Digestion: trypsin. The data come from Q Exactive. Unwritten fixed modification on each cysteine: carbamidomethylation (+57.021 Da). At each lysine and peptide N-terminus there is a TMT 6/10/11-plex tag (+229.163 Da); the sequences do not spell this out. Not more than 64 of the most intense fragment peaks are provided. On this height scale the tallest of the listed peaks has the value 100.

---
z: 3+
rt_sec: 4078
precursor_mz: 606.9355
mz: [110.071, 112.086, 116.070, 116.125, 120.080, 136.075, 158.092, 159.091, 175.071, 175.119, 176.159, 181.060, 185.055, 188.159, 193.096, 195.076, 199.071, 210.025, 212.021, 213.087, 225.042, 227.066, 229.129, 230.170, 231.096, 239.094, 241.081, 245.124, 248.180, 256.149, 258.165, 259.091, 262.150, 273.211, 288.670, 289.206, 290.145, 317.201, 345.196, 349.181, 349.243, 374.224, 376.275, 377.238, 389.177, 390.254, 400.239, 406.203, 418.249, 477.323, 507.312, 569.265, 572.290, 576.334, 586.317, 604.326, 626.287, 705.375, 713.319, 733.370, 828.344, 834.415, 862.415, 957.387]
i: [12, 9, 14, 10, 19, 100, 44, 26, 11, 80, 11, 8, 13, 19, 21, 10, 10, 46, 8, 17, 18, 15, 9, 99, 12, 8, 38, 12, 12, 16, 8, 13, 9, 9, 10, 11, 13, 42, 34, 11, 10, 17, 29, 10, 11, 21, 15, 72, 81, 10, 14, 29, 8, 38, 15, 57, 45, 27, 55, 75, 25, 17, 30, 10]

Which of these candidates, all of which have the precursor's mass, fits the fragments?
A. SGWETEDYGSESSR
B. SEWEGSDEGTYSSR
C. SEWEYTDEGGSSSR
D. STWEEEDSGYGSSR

D (STWEEEDSGYGSSR). b and y ions matched: 5 for A, 4 for B, 4 for C and 14 for D.

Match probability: 0.99
Matched peaks: [(175.12, "y1"), (262.15, "y2"), (349.18, "y3"), (406.20, "y4"), (569.27, "y5"), (626.29, "y6"), (713.32, "y7"), (828.34, "y8"), (957.39, "y9"), (317.20, "b1"), (418.25, "b2"), (604.33, "b3"), (733.37, "b4"), (862.42, "b5"), (158.09, "y1-NH3"), (245.12, "y2-NH3"), (389.18, "y4-NH3"), (400.24, "b2-H2O"), (586.32, "b3-H2O"), (289.21, "a1"), (390.25, "a2"), (576.33, "a3"), (705.38, "a4"), (834.42, "a5"), (175.07, "int. SS"), (231.10, "int. EE-CO"), (241.08, "int. EE-H2O"), (259.09, "int. EE"), (112.09, "immonium R-NH3"), (136.08, "immonium Y"), (159.09, "immonium W"), (230.17, "intact tag")]